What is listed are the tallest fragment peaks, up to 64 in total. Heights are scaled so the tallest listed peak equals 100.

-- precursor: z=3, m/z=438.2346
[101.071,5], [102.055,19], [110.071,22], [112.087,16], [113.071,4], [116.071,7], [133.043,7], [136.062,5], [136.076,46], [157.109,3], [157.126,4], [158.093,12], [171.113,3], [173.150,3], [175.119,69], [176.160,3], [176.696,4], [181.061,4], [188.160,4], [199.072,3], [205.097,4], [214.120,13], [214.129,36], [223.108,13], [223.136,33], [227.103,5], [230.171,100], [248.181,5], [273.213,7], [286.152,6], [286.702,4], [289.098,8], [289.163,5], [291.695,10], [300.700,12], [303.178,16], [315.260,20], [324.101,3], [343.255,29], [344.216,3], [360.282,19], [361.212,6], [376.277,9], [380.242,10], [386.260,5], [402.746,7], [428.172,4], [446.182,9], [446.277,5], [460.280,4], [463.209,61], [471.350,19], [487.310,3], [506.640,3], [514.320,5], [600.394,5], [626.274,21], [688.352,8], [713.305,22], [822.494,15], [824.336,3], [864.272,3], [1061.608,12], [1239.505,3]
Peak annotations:
ion	m/z
Imm-Q	101.071
Imm-E	102.055
Imm-R-NH3	112.087
Imm-C(cam)	133.043
Imm-Y	136.076
y1-H2O	157.109
y1-NH3	158.093
y1	175.119
whole tag	230.171
y2-NH3	286.152
b3-H2O++	291.695
b3++	300.700
y2	303.178
b4++	344.216
y3-NH3	446.182
y3	463.209
b2	471.350
b3	600.394
y4	626.274
y5	713.305
y6-H2O	824.336
Likeliest peptide: LK(tmt)ESYC(cam)QR
Conf.: confident
Elemental formula: C53[13C]4H94N15[15N]O17S; Calculated monoisotopic mass: 1311.6808 Da; Precursor mass error: +0.9 ppm; Intensity explained: 56%; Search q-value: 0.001; Taxon: Homo sapiens; Observed mass: 1311.682 Da; Order not fixed by the main ion series: L1-K2

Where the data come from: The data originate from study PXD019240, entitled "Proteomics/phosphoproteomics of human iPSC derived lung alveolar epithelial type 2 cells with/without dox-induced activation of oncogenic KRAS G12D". Organism: Homo sapiens. Sample details: strain: iPSC line with NKX2-1 GFP and SFTPC tdTomato reporters; material: iPSC-derived alveolar epithelial type 2 cells; genotype: doxycycline-inducible KRAS G12D in AAVS1; extract: whole proteome; tmt mix: doxycycline vs vehicle. Digested with trypsin. Acquisition instrument: Q Exactive HF-X. Peaks come from MaxQuant's processed lists, in which most multiply charged fragments are given as 1+.